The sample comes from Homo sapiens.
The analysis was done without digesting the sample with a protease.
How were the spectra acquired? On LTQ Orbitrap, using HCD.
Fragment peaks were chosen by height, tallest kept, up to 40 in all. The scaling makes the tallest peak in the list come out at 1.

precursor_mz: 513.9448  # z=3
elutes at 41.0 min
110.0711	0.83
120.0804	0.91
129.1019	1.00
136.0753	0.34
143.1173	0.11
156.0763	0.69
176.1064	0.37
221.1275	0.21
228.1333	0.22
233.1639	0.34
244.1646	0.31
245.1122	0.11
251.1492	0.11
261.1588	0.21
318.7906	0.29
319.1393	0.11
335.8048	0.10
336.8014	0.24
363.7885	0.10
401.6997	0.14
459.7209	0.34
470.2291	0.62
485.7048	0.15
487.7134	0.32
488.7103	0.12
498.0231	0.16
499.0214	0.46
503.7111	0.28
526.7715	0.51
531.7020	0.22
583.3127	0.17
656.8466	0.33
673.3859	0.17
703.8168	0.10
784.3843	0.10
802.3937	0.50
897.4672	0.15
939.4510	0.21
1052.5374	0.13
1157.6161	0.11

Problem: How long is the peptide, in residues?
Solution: Its length is 14 residues.

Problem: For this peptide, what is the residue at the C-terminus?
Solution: Histidine, written H.

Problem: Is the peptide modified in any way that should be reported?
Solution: No, none.

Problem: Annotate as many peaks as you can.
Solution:
156.0763  y1 +H
319.1393  y2 +Y
802.3937  y7
401.6997  y7 2+
939.4510  y8 +H
470.2291  y8 2+
1052.5374  y9 +L
526.7715  y9 2+
583.3127  y10 2+ +I
656.8466  y11 2+ +F
228.1333  b3 +GGI
233.1639  IF-CO internal
251.1492  LH internal
261.1588  IF internal
110.0711  imm. H
120.0804  imm. F
136.0753  imm. Y

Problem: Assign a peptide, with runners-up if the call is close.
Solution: GGIFILHGNRGVYH
Certainty: 99%

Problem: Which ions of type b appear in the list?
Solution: b3.

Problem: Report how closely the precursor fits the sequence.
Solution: The expected m/z is 513.9442, making the error +1.3 ppm.